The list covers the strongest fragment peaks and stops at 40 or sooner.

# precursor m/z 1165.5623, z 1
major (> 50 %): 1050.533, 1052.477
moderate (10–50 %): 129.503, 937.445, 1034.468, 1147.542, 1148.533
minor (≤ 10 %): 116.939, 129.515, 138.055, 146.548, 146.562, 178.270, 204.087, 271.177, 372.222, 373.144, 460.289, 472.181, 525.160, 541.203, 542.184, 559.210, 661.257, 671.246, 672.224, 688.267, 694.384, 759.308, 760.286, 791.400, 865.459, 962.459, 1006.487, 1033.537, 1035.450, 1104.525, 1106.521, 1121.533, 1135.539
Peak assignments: {"y4": 460.29, "y6 +SF": 694.38, "y8 +GN": 865.46, "y10 +AN": 1050.53, "b5": 472.18, "b6 +S": 559.21, "b10": 1034.47, "y7-NH3": 791.40, "y9-NH3": 962.46, "b6-H2O": 541.20, "b6-NH3": 542.18, "b7-H2O": 688.27, "b8-H2O": 759.31, "b8-NH3": 760.29, "prec-H2O": 1147.54, "prec-NH3": 1148.53}
Putative peptide: DANGNSFATRL (0.50) or DANGNSFATRI (0.50)
The sequence fits with Ile and with Leu.

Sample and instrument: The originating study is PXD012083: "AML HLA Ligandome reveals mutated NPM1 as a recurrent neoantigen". The sample under study is from Homo sapiens. The sample: clinical group: acute myeloid leukemia; extract: HLA-bound peptides (immunoprecipitation). Digestion: none; peptides measured without protease treatment. The data were collected using HCD fragmentation.